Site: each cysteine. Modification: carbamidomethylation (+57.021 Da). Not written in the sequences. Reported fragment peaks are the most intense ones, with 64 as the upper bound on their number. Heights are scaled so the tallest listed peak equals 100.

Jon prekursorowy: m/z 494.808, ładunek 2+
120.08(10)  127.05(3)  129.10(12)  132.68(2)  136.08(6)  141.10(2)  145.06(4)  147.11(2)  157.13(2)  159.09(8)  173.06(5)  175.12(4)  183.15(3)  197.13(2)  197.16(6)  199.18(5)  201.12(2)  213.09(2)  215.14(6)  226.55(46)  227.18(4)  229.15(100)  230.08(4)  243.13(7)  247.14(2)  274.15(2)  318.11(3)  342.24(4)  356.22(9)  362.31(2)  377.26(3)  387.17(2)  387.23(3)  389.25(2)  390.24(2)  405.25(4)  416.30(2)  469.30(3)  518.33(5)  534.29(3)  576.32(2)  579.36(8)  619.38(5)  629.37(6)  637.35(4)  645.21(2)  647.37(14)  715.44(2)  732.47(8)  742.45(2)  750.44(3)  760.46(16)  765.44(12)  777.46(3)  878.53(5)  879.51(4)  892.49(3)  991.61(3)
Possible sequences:
1. KYLLELPL (very likely)
Elemental formula: C49H81N9O12 | Calculated monoisotopic mass: 987.6005 Da | Explained intensity: 53% | Bond coverage: 4 of 7 | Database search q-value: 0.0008 | Peptide ends: one end was not made by the enzyme
Fragment matches:
120.08(10)(unassigned)  127.05(3)(unassigned)  129.10(12)(unassigned)  132.68(2)(unassigned)  136.08(6)(Imm-Y)  141.10(2)(unassigned)  145.06(4)(unassigned)  147.11(2)(unassigned)  157.13(2)(unassigned)  159.09(8)(unassigned)  173.06(5)(unassigned)  175.12(4)(unassigned)  183.15(3)(unassigned)  197.13(2)(unassigned)  197.16(6)(unassigned)  199.18(5)(int(LL-CO))  201.12(2)(unassigned)  213.09(2)(unassigned)  215.14(6)(int(LE-CO))  226.55(46)(unassigned)  227.18(4)(int(LL))  229.15(100)(y2)  230.08(4)(unassigned)  243.13(7)(int(LE))  247.14(2)(unassigned)  274.15(2)(b2-H2O)  318.11(3)(unassigned)  342.24(4)(y3)  356.22(9)(int(LLE))  362.31(2)(unassigned)  377.26(3)(a3)  387.17(2)(unassigned)  387.23(3)(b3-H2O)  389.25(2)(unassigned)  390.24(2)(int(YLL))  405.25(4)(b3)  416.30(2)(unassigned)  469.30(3)(int(LLEL))  518.33(5)(b4)  534.29(3)(unassigned)  576.32(2)(unassigned)  579.36(8)(unassigned)  619.38(5)(a5)  629.37(6)(b5-H2O)  637.35(4)(unassigned)  645.21(2)(unassigned)  647.37(14)(b5)  715.44(2)(unassigned)  732.47(8)(a6)  742.45(2)(b6-H2O)  750.44(3)(unassigned)  760.46(16)(b6)  765.44(12)(unassigned)  777.46(3)(unassigned)  878.53(5)(unassigned)  879.51(4)(unassigned)  892.49(3)(unassigned)  991.61(3)(unassigned)

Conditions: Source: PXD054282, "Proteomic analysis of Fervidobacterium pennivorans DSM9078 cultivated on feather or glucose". The sample was taken from Fervidobacterium pennivorans DSM 9078. Sample conditions: strain: DSM 9078; genome: CP003260. Peptides were produced with trypsin as the protease. Data acquired on Orbitrap Exploris 480.